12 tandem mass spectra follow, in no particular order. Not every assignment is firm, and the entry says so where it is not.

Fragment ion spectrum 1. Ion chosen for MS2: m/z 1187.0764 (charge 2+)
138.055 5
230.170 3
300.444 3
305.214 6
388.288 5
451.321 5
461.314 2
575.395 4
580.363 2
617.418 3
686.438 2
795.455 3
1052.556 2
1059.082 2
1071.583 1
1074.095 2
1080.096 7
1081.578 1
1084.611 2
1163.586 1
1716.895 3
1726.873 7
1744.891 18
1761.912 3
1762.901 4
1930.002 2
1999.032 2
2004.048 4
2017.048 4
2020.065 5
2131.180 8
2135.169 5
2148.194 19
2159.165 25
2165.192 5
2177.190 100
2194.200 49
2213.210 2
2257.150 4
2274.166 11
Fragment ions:
y1 +K(tmtpro) 451.32
y2 +E 580.36
y4 +SQ 795.46
y6 +QE 1052.56
b1 +(tmtpro)-R 461.31
b2 +R 617.42
y7-18 1163.59
b3-98 686.44
intact tag 305.21
Likeliest peptide: (tmtpro)-RRS(ph)QS(ph)IEQESQEK(tmtpro) - high
Elemental formula: C79[13C]14H161N25[15N]4O38P2 | Matched intensity: 8% | Protein match: Pre-mRNA-splicing factor 38B (PRPF38B, Q5VTL8)

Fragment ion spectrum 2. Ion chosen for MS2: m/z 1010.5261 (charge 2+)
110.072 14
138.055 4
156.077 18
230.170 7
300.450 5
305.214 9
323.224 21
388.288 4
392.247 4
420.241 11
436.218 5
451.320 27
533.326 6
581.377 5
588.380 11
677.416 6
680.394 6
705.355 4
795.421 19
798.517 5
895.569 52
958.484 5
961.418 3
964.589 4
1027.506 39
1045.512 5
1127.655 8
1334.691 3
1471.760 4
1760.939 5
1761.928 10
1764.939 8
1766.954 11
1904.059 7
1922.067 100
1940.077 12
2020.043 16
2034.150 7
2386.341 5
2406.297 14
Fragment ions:
y1 +K(tmtpro) 451.32
y2 +H 588.38
y4 +PL 798.52
y5 +P 895.57
b1 +(tmtpro)-D 420.24
b2 +L 533.33
b3 +F 680.39
b4 +D 795.42
b5 +Y 958.48
y6-98 964.59
y7-98 1127.66
b6-98 1027.51
b9-98 1334.69
b10-98 1471.76
a1 392.25
precursor 2020.04
imm. H 110.07
intact tag 305.21
Likeliest peptide: (tmtpro)-DLFDYS(ph)PPLHK(tmtpro) - very high
Elemental formula: C79[13C]14H141N16[15N]4O27P | Matched intensity: 47% | Protein match: Bcl-2-associated transcription factor 1 (BCLAF1, Q9NYF8)

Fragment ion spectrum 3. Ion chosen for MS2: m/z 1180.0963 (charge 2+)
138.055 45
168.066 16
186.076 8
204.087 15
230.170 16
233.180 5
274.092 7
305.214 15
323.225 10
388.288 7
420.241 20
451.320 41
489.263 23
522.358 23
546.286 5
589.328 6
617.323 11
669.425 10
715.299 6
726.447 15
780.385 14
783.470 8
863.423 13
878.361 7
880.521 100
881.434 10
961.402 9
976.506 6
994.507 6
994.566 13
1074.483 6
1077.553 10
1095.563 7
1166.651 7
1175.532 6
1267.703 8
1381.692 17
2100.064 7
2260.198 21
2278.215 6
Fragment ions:
y1 +K(tmtpro) 451.32
y2 +A 522.36
y3 +F 669.43
y4 +G 726.45
y5 +G 783.47
y6 +P 880.52
y7 +N 994.57
y9 +AT 1166.65
y10 +T 1267.70
b1 +(tmtpro)-D 420.24
b4 +S(ph)GA 715.30
b5 +Y 878.36
b2-98 489.26
b3-98 546.29
b4-98 617.32
b5-98 780.39
b6-98 881.43
b6-18 961.40
b7-18 1074.48
b8-98 1095.56
b8-18 1175.53
b11-98 1381.69
intact tag 305.21
Likeliest peptide: (tmtpro)-DS(ph)GAYTLTATNPGGFAK(tmtpro) - very high
Elemental formula: C89[13C]14H162N21[15N]4O35P | Matched intensity: 65% | Protein match: Titin (TTN, Q8WZ42)

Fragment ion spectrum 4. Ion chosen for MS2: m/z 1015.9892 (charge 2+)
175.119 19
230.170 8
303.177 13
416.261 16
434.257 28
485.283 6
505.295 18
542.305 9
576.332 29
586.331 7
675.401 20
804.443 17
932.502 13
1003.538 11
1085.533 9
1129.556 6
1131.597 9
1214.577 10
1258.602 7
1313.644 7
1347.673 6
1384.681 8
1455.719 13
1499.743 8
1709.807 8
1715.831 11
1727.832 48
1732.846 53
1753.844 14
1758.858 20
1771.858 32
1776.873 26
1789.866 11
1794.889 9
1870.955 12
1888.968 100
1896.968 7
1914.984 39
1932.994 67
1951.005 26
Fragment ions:
y1 +R 175.12
y3 +GA 303.18
y4 +L 416.26
b1 +(tmtpro)-E 434.26
b2 +A 505.30
b3 +A 576.33
b4 +V 675.40
b5 +E 804.44
b6 +Q 932.50
b7 +A 1003.54
b8 +Q 1131.60
b10 +SE 1347.67
y5-98 485.28
y6-98 586.33
y11-98 1129.56
y12-98 1258.60
y15-98 1499.74
Likeliest peptide: (tmtpro)-EAAVEQAQSETS(ph)LGAR - high
Elemental formula: C74[13C]7H137N22[15N]2O34P | Matched intensity: 30% | Protein match: Isoform C of DnaJ homolog subfamily B member 6 (DNAJB6, O75190-3)

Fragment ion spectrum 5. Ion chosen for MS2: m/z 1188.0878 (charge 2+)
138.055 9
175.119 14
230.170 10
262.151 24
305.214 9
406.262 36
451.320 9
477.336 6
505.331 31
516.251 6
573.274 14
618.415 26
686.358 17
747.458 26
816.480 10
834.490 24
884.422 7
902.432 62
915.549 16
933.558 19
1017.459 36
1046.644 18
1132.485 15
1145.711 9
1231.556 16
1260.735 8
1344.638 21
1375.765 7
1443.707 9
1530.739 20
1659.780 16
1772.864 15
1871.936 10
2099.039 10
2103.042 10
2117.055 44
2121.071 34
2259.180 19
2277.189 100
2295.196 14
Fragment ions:
y1 +R 175.12
y2 +S 262.15
b1 +(tmtpro)-T 406.26
b2 +V 505.33
b3 +L 618.42
b4 +E 747.46
b5 +S 834.49
b6 +V 933.56
b7 +L 1046.64
b8 +V 1145.71
b9 +D 1260.74
b10 +D 1375.77
y6-98 516.25
y7-98 573.27
y8-98 686.36
y10-98 902.43
y11-98 1017.46
y12-98 1132.49
y13-98 1231.56
y14-98 1344.64
y15-98 1443.71
y16-98 1530.74
y17-98 1659.78
y18-98 1772.86
y19-98 1871.94
b5-18 816.48
b6-18 915.55
a2 477.34
intact tag 305.21
Likeliest peptide: (tmtpro)-TVLESVLVDDSELGGAGS(ph)SR - high / (tmtpro)-TVLESVLVDDSELGGAGSS(ph)R - very low
Elemental formula: C90[13C]7H165N24[15N]2O40P | Matched intensity: 67% | Protein match: Prostaglandin D2 receptor 2 (PTGDR2, Q9Y5Y4)

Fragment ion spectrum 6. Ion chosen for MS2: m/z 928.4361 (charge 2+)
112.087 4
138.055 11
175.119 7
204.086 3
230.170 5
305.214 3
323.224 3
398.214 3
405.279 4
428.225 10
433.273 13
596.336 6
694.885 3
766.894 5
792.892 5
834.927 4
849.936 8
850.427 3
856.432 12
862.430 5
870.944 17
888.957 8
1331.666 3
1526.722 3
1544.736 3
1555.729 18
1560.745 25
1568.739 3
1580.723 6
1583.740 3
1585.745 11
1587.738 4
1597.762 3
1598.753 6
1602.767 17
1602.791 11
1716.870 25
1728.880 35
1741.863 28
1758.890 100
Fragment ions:
y1 +R 175.12
b1 +(tmtpro)-Q 433.27
b2 +Y 596.34
y4-98 428.23
a1 405.28
imm. R-17 112.09
intact tag 305.21
Likeliest peptide: (tmtpro)-QYAENYTRPSS(ph)R - low / (tmtpro)-QYAENYTRPS(ph)SR - very low / (tmtpro)-QYAENYT(ph)RPSSR - very low
Protein match: Leucine-rich repeat flightless-interacting protein 2 (LRRFIP2, Q9Y608)

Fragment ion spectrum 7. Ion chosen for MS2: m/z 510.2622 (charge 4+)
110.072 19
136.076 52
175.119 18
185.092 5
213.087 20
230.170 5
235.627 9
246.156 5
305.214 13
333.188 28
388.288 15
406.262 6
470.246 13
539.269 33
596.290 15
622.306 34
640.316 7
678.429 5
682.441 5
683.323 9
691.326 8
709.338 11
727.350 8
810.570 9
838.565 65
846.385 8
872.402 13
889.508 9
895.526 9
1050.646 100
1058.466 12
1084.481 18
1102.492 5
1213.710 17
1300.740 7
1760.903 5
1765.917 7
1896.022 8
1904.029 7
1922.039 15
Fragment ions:
y1 +R 175.12
y2 +A 246.16
y3 +S 333.19
y4 +H 470.25
y4^2 235.63
y5^3 +S(ph) 213.09
b1 +(tmtpro)-T 406.26
b2 +K(tmtpro) 838.57
b4 +PD 1050.65
b5 +Y 1213.71
b6 +S 1300.74
y5-98 539.27
y6-98 640.32
y7-98 727.35
y10-98 1102.49
a2 810.57
imm. H 110.07
imm. Y 136.08
intact tag 305.21
Likeliest peptide: (tmtpro)-TK(tmtpro)PDYSTS(ph)HSAR - high
Elemental formula: C72[13C]14H139N20[15N]4O30P | Matched intensity: 66% | Protein match: Ryanodine receptor 2 (RYR2, Q92736)

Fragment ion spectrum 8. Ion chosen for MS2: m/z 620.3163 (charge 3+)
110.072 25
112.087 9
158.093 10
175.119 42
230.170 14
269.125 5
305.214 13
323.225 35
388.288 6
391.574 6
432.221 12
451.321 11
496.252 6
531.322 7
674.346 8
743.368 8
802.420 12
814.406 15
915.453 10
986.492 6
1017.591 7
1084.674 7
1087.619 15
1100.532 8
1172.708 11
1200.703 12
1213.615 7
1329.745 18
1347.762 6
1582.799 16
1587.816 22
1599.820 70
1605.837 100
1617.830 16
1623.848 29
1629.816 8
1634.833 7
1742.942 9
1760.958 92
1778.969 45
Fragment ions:
y1 +R 175.12
y3 +QE 432.22
y5 +LE 674.35
y1-17 158.09
y6-98 743.37
y7-98 814.41
y8-98 915.45
y9-98 986.49
y10-98 1100.53
y11-98 1213.62
b2-17 531.32
b8-98 1087.62
b9-98 1200.70
b10-98 1329.75
imm. R-17 112.09
intact tag 305.21
Likeliest peptide: (tmtpro)-SRLNATAS(ph)LEQER - very high
Elemental formula: C67[13C]7H129N22[15N]2O29P | Matched intensity: 26% | Protein match: Wolframin (WFS1, O76024)

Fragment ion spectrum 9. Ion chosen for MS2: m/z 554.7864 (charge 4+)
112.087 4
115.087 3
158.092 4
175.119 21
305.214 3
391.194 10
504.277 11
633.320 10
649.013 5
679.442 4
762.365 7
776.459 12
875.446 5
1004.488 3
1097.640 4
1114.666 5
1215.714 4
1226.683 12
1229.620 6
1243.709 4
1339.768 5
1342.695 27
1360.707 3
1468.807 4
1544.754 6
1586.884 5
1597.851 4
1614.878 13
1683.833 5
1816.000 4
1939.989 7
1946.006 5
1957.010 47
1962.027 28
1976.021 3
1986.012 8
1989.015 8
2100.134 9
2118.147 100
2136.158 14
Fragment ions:
y1 +R 175.12
y3 +SE 391.19
y4 +I 504.28
y5 +E 633.32
y6 +E 762.37
y7 +L 875.45
y8 +E 1004.49
b4 776.46
y1-17 158.09
y10-98 1229.62
y11-98 1342.70
y13-98 1544.75
b7-98 1114.67
b8-98 1243.71
b11-98 1614.88
imm. R-17 112.09
intact tag 305.21
Likeliest peptide: (tmtpro)-LRSDLS(ph)RELEEISER - very high
Elemental formula: C83[13C]7H156N25[15N]2O35P | Matched intensity: 35%

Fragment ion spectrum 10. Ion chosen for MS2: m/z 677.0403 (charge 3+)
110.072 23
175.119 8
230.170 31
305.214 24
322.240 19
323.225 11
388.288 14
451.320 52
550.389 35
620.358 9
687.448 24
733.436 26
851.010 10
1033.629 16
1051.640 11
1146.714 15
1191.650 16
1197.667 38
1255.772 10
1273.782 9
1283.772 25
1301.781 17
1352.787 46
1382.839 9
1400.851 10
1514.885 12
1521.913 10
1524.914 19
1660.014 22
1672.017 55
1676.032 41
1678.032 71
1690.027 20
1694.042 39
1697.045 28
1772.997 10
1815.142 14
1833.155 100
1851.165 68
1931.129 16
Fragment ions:
y1 +K(tmtpro) 451.32
y2 +V 550.39
y3 +H 687.45
imm. H 110.07
intact tag 305.21
Likeliest peptide: (tmtpro)-K(tmtpro)S(ph)TGS(ph)IHVK(tmtpro) - low / (tmtpro)-K(tmtpro)S(ph)T(ph)GSIHVK(tmtpro) - very low / (tmtpro)-K(tmtpro)ST(ph)GS(ph)IHVK(tmtpro) - very low
Protein match: Isoform 6 of PDZ and LIM domain protein 5 (PDLIM5, Q96HC4-6)

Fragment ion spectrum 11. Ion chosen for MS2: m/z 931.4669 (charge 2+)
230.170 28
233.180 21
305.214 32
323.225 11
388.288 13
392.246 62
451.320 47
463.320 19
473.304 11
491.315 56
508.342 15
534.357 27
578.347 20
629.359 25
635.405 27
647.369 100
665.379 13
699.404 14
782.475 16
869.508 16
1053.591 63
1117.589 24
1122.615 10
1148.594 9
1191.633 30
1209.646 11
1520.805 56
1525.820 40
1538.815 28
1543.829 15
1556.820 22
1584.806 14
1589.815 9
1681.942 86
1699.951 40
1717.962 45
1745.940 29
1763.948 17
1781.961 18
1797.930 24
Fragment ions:
y1 +K(tmtpro) 451.32
y3 +TM(ox) 699.40
y7 1117.59
b1 +(tmtpro)-S 392.25
b2 +V 491.32
b3 +S 578.35
y2-64 534.36
y3-64 635.41
y4-64 782.48
y5-64 869.51
y7-64 1053.59
b2-18 473.30
b4-98 647.37
a2 463.32
intact tag 305.21
Likeliest peptide: (tmtpro)-SVSS(ph)PSSFTM(ox)K(tmtpro) - high / (tmtpro)-SVSSPS(ph)SFTM(ox)K(tmtpro) - very low / (tmtpro)-SVSSPSS(ph)FTM(ox)K(tmtpro) - very low
Elemental formula: C65[13C]14H131N14[15N]4O28PS | Matched intensity: 46% | Protein match: Receptor-type tyrosine-protein phosphatase mu (PTPRM, P28827)

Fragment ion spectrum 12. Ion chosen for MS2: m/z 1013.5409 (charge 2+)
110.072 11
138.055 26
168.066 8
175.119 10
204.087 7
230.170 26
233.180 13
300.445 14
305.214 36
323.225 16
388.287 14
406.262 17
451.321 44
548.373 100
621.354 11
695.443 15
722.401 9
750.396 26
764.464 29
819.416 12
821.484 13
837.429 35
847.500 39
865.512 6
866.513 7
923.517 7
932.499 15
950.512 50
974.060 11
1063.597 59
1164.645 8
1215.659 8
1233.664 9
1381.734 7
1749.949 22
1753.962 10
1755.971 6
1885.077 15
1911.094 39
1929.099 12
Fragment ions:
y1 +K(tmtpro) 451.32
y2 +P 548.37
y3 +F 695.44
b1 +(tmtpro)-T 406.26
b3 +TN 621.35
b4 +E 750.40
b5 +S 837.43
b6 +L 950.51
b7 +L 1063.60
b8 +T 1164.65
y4-98 764.46
y5-98 865.51
b5-18 819.42
b6-18 932.50
b9-98 1233.66
a4 722.40
intact tag 305.21
Likeliest peptide: (tmtpro)-TTNESLLTS(ph)FPK(tmtpro) - very high
Elemental formula: C75[13C]14H147N16[15N]4O30P | Matched intensity: 59% | Protein match: RB1-inducible coiled-coil protein 1 (RB1CC1, Q8TDY2)

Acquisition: Organism of origin: Homo sapiens. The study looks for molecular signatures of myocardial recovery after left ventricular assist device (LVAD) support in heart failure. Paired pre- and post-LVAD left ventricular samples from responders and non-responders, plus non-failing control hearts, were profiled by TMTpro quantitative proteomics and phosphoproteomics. The digestion used trypsin. The instrument was Q Exactive HF-X. The software merged each recognised isotope cluster into one peak at charge 1.